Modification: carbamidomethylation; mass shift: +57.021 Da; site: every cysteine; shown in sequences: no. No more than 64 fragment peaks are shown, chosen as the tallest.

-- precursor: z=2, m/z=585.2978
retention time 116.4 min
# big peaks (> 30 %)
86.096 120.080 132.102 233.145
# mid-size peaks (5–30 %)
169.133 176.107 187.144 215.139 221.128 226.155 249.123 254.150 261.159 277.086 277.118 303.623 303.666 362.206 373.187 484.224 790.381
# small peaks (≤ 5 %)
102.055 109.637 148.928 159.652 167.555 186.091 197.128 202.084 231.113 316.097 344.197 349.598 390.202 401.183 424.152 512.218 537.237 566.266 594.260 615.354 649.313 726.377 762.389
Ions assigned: 132.102 y1 +L | 261.159 b2 +IF | 390.202 b3 +E | 537.237 b4 +M(ox) | 594.260 b5 +G | 790.381 b7 +PV | 215.139 y2-H2O | 615.354 y6-H2O | 762.389 y7-H2O | 726.377 b7-CH4SO | 362.206 a3 | 566.266 a5 | 169.133 internal-PV-CO | 197.128 internal-PV | 221.128 internal-FT-CO | 231.113 internal-FT-H2O | 249.123 internal-FT | 254.150 internal-GPV | 277.086 internal-EM(ox) | 277.118 internal-FE | 344.197 internal-PVF | 401.183 internal-M(ox)GPV | 424.152 internal-FEM(ox) | 86.096 L/I immonium | 102.055 E immonium | 120.080 F immonium
Best match: IFEM(ox)GPVFTL (prob. 99%)
Chemical formula: C56H84N10O15S | Explained intensity: 74% | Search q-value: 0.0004 | Species: Homo sapiens | Observed mass: 1168.581 Da | Order not fixed by the main ion series: I1-F2, P6-V7, F8-T9

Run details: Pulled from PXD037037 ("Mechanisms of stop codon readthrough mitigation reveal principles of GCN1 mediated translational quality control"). Organisms in this study: Caenorhabditis elegans and Homo sapiens. For digestion, trypsin was used. Instrument: Q Exactive HF, HCD.